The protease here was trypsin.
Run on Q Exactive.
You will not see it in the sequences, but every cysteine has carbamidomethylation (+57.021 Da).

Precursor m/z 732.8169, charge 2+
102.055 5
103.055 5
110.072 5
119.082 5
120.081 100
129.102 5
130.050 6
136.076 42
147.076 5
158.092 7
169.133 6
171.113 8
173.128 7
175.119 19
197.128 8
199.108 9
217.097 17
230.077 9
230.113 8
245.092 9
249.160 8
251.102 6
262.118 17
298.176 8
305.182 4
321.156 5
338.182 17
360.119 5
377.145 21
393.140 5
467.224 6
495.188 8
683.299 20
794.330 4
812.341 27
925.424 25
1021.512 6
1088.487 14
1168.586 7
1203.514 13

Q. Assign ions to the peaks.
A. y1 +R at 175.119; y2 +Y at 338.182; y3 +E at 467.224; y5 +SE at 683.299; y6 +E at 812.341; y7 +L at 925.424; y8 +Y at 1088.487; y9 +D at 1203.514; b2 +FN at 262.118; b3 +D at 377.145; y1-NH3 at 158.092; y2-NH3 at 321.156; y6-H2O at 794.330; b2-NH3 at 245.092; b3-NH3 at 360.119; internal ND at 230.077; internal NDY at 393.140; imm(E) at 102.055; imm(F) at 120.081; imm(Y) at 136.076

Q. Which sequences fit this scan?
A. FNDYLESEEYR, probability 99%

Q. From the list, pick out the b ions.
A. b2 and b3.

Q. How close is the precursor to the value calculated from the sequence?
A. The computed m/z is 732.8175; the error is therefore -0.8 ppm.